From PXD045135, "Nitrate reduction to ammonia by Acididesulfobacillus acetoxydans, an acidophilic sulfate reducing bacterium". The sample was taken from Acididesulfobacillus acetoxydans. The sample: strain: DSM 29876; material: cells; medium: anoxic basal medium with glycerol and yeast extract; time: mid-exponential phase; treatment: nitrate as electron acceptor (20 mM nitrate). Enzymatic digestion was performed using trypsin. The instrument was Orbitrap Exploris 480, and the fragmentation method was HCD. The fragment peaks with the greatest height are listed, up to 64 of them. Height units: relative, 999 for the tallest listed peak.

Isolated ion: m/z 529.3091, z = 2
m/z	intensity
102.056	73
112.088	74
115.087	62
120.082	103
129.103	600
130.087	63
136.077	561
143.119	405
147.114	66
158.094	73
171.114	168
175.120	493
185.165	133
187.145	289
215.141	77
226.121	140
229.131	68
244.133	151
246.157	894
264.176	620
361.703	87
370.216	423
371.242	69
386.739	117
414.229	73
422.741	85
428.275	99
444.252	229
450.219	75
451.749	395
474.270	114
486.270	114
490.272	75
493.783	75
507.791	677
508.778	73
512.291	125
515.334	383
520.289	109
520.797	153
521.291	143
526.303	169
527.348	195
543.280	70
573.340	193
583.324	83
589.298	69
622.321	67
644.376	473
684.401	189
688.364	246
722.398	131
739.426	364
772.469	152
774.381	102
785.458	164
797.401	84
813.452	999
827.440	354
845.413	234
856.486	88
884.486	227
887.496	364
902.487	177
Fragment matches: 102.056 -> imm E, 112.088 -> imm R-NH3, 143.119 -> a2, 158.094 -> y1-NH3, 171.114 -> b2, 175.120 -> y1, 386.739 -> y7^2, 444.252 -> y8^2, 493.783 -> y9^2, 515.334 -> y5, 520.797 -> precursor-NH3^2, 543.280 -> b5, 644.376 -> y6, 772.469 -> y7, 887.496 -> y8
Possible identities:
- AVDKEGLLGR: 0.99
Molecular formula: C45H80N14O15 | Calculated mass: 1056.5928 Da | Share of listed intensity explained: 24% | Precursor neutral mass: 1056.604 Da
Another precursor seems to contribute: TIRDVVEAR (2+), giving 215.141 -> b2, 246.157 -> y2, 371.242 -> b3, 474.270 -> y4, 486.270 -> b4, 573.340 -> y5, 688.364 -> y6, 813.452 -> b7, 884.486 -> b8